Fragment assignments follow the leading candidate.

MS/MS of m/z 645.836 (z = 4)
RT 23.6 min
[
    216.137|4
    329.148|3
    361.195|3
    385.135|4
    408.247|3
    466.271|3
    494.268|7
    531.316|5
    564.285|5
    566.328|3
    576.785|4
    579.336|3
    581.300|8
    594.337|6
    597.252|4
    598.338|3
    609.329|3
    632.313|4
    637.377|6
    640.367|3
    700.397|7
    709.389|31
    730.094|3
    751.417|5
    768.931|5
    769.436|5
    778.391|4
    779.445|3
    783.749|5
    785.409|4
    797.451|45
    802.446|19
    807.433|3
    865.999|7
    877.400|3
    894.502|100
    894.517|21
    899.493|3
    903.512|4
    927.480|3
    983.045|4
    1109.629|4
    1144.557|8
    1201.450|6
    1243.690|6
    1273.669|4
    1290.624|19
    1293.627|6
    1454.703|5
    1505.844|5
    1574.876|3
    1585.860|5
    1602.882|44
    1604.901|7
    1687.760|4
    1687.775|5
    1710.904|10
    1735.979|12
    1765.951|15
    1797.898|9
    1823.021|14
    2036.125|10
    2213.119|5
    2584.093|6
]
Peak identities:
y8	700.397
y9	797.451
y10	894.502
y12	1109.629
y14 2+	640.367
y16	1505.844
y17	1602.882
y18 2+	865.999
y20 2+	983.045
y21	2036.125
y23 3+	751.417
b3	329.148
y9-H2O	779.445
y17-NH3	1585.860
b14-NH3	1454.703
Peptide call: DVNDTASFKPPEVASKPPGASLAGPK - 90%
Modified residues: none; Molecular formula: C114H182N30O38; Monoisotopic mass: 2579.3231 Da; Cleavages seen: 11 of 25; Source protein: Tight junction protein 1 (Tjp1, P39447); Location: 1283-1308; Observed mass: 2579.315 Da; Residues the ladder does not order: D1-N3, D4-T5, S7-F8, P11-E12, V13-A14, S15-K16, G19-K26

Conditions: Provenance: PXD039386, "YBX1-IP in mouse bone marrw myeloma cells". Derived from Mus musculus. Recorded for this sample: material: bone marrow myeloma cells; treatment: immunoprecipitation with anti-YBX1 antibody; extract: YBX1 immunoprecipitate, in-gel trypsin digest. enzyme=trypsin. For these measurements the instrument was Q Exactive HF and fragmentation was done by CID.